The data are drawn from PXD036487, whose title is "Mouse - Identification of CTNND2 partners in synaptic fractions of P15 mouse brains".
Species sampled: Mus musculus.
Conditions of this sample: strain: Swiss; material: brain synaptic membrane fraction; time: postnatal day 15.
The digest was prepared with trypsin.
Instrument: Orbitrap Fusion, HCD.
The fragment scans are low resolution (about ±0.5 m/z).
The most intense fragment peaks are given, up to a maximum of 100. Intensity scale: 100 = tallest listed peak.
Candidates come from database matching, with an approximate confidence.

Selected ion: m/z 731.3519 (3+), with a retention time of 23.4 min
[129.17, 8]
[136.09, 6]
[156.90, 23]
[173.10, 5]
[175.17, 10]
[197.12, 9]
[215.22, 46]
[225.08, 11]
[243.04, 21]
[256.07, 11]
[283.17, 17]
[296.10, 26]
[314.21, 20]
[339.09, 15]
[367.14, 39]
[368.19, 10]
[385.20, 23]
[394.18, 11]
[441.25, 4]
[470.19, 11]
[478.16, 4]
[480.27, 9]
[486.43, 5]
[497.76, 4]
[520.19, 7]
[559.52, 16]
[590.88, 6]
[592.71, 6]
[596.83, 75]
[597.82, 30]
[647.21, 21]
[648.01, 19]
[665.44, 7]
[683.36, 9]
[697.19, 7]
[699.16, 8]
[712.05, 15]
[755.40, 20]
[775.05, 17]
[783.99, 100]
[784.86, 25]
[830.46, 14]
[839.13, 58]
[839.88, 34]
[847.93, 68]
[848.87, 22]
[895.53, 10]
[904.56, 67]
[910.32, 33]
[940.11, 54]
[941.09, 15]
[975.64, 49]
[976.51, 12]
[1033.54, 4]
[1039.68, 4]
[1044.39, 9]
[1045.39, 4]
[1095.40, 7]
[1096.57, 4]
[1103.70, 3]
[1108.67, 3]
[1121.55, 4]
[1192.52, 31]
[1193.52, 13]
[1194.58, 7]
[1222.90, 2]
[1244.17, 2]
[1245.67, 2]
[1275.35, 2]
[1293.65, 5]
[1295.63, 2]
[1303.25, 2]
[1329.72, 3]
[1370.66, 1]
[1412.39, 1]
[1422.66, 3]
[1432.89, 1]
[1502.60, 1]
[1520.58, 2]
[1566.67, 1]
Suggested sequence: ELAALQGSETPGKGGGSSSSSER
P(correct): 0.99
Also possible: -
Mods: none; Formula: C87H146N28O38; Intensity explained: 68%; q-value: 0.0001; Source protein: Muscarinic acetylcholine receptor M1 (Chrm1, P12657); Taxon: Mus musculus
Ions assigned: 175.17 [y1+ +R], 478.16 [y4+ +SSE], 283.17 [y5++ +S], 910.32 [y10+], 520.19 [y11++ +K], 1095.40 [y12+ +G], 1192.52 [y13+ +P], 596.83 [y13++], 1293.65 [y14+ +T], 647.21 [y14++], 1422.66 [y15+ +E], 712.05 [y15++], 755.40 [y16++ +S], 1566.67 [y17+ +G], 783.99 [y17++], 847.93 [y18++ +Q], 904.56 [y19++ +L], 940.11 [y20++ +A], 975.64 [y21++ +A], 243.04 [b2+ +EL], 314.21 [b3+ +A], 385.20 [b4+ +A], 683.36 [b7+ +LQG], 699.16 [b15++], 775.05 [y17-H2O++], 895.53 [y19-H2O++], 225.08 [b2-H2O+], 296.10 [b3-H2O+], 367.14 [b4-H2O+], 480.27 [b5-H2O+], 665.44 [b7-H2O+], 215.22 [a2+], 470.19 [a5+], 368.19 [b4-H2O+ iso1], 1096.57 [y12+ iso1], 1193.52 [y13+ iso1]